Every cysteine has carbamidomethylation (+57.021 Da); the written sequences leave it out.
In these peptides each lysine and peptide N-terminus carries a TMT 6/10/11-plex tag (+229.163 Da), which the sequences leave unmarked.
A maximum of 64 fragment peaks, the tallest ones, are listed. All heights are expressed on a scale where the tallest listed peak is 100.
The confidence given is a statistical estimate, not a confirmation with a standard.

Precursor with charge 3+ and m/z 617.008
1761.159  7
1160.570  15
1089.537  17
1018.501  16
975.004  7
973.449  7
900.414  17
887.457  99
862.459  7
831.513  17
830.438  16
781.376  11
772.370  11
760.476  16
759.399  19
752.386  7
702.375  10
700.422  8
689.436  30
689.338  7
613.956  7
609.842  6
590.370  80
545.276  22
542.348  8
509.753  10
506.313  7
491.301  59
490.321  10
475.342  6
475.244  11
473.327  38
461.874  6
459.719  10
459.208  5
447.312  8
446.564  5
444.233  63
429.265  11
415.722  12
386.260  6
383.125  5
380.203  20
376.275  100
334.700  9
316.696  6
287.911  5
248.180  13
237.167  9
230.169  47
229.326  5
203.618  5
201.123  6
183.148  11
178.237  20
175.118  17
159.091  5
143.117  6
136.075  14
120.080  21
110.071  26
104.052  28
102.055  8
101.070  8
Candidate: AQLCGAGMAAVVDK (99%)
Modifications: only the fixed ones; Molecular formula: C73[13C]8H139N19[15N]2O23S2; Calculated mass: 1848.0003 Da; Backbone bonds with an ion: 12 of 13; Precursor neutral mass: 1848.002 Da; Specificity: one end was not made by the enzyme; Residues the ladder does not order: A1-Q2
Peak assignments:
mz,ion
376.275,y1+
491.301,y2+
590.370,y3+
689.436,y4+
760.476,y5+
831.513,y6+
429.265,b2+
542.348,b3+
702.375,b4+
759.399,b5+
830.438,b6+
887.457,b7+
1018.501,b8+
1089.537,b9+
1160.570,b10+
101.070,imm. Q
104.052,imm. M
230.169,tag ion

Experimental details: The sample comes from Felis catus. Experimental condition: material: kidney cortex. The digesting enzyme was trypsin. Note that the instrument was Orbitrap Fusion Lumos.